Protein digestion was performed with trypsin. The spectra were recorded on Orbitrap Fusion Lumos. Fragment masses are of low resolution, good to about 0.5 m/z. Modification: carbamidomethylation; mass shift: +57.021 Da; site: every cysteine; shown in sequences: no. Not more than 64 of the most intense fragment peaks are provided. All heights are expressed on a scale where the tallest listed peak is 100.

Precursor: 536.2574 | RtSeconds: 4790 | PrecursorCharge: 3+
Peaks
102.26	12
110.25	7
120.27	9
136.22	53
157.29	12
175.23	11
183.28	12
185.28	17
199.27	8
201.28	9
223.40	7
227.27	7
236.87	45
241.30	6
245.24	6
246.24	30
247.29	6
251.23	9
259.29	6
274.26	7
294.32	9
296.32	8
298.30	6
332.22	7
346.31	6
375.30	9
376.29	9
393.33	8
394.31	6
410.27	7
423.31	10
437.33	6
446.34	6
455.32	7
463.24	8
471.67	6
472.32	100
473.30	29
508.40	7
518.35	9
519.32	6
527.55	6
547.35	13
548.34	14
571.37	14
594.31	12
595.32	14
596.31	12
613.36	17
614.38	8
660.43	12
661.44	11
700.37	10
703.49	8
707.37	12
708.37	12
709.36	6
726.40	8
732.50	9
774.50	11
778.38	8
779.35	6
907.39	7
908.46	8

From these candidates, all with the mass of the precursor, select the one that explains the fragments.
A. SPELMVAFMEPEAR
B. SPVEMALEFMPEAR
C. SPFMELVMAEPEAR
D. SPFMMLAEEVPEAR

D fits best.

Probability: 99%
Annotated peaks: 175.23 = y1, 246.24 = y2, 375.30 = y3, 472.32 = y4, 236.87 = y4(2+), 571.37 = y5, 700.37 = y6, 185.28 = b2, 332.22 = b3, 463.24 = b4, 594.31 = b5, 707.37 = b6, 778.38 = b7, 907.39 = b8, 455.32 = y4-NH3, 120.27 = immonium F, 473.30 = y4 isotope